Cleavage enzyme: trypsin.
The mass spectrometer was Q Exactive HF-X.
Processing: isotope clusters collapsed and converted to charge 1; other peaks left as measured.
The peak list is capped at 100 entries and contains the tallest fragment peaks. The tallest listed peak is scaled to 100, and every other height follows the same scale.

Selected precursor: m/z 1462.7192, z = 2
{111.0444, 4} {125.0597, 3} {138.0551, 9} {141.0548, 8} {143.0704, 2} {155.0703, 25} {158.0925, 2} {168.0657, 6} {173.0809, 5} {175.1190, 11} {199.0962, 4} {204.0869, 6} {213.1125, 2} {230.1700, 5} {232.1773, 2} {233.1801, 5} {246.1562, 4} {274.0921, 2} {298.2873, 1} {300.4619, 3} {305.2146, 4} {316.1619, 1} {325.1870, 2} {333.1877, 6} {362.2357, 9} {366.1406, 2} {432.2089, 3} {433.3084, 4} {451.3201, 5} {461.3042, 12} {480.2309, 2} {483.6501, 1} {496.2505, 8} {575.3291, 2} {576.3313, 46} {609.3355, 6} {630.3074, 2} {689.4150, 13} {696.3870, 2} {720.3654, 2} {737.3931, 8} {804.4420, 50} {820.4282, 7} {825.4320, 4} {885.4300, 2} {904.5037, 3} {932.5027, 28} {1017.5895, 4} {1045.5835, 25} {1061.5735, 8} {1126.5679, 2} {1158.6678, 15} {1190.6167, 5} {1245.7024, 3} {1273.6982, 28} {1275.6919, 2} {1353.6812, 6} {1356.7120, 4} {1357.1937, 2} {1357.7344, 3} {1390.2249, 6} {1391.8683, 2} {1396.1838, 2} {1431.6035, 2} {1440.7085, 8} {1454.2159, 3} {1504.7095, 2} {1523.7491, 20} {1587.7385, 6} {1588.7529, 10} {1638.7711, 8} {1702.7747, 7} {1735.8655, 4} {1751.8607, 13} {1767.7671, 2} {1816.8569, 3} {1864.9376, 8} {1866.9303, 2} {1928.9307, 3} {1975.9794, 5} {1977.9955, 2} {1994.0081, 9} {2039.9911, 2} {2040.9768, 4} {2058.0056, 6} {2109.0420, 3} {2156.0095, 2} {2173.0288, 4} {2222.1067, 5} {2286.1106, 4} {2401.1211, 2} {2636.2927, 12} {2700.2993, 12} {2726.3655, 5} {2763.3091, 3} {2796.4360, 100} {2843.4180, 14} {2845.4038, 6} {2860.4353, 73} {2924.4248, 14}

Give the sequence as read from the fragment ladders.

In neutral form, the 2+ precursor at m/z 1462.7192 has a mass of 2923.424 Da.

y series, C-terminal residue first, counted from water plus a proton (19.018):
y1 175.1190: +156.1012 = R
y2 246.1562: +71.0372 = A
y3 333.1877: +87.0315 = S
y4 496.2505: +163.0628 = Y
y5 609.3355: +113.0850 = L/I
y6 737.3931: +128.0576 = Q
y? 1504.7095: +767.3164 = an unassigned stretch
Step from the last y ion to MH+: 1419.72 = an unassigned stretch

Starting from a proton (1.007), the b series reads from the N-terminus:
b1 362.2357: +361.2284 = G with the terminal +304.21
b2 461.3042: +99.0685 = V
b3 576.3313: +115.0271 = D
b4 689.4150: +113.0837 = L/I
b5 804.4420: +115.0270 = D
b6 932.5027: +128.0607 = Q
b7 1045.5835: +113.0808 = L/I
b8 1158.6678: +113.0843 = L/I
b9 1273.6982: +115.0304 = D

Given the precursor mass, the b ion at 1273.6982 and the y ion at 1504.7095 break bonds that are 147.03 apart: M(+15.99)

Sequence with mass gaps: (tmtpro)-GVDLDQLLDM(ox)[gap 767.3164]QLYSAR. Each L may be isoleucine.

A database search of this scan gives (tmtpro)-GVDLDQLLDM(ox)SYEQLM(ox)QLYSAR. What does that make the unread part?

SYEQLM(ox) weighs 767.316, for the gap of 767.3164.
Peptide mass: 2923.427 Da (calculated).

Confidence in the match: 99%
Ions assigned:
ion	m/z
y1	175.1190
y2	246.1562
y3	333.1877
y4	496.2505
y5	609.3355
y6	737.3931
y12	1504.7095
b1	362.2357
b2	461.3042
b3	576.3313
b4	689.4150
b5	804.4420
b6	932.5027
b7	1045.5835
b8	1158.6678
b9	1273.6982
y1-NH3	158.0925
y3-NH3	316.1619
y6-NH3	720.3654
y7-CH4SO	820.4282
y9-CH4SO	1061.5735
y10-CH4SO	1190.6167
y11-CH4SO	1353.6812
y12-CH4SO	1440.7085
y13-CH4SO	1587.7385
y14-CH4SO	1702.7747
y16-CH4SO	1928.9307
b13-CH4SO	1735.8655
a2	433.3084
a6	904.5037
a7	1017.5895
a9	1245.7024
precursor-NH3++	1454.2159
precursor	2924.4248
intact tag	305.2146
y13-CH4SO iso1	1588.7529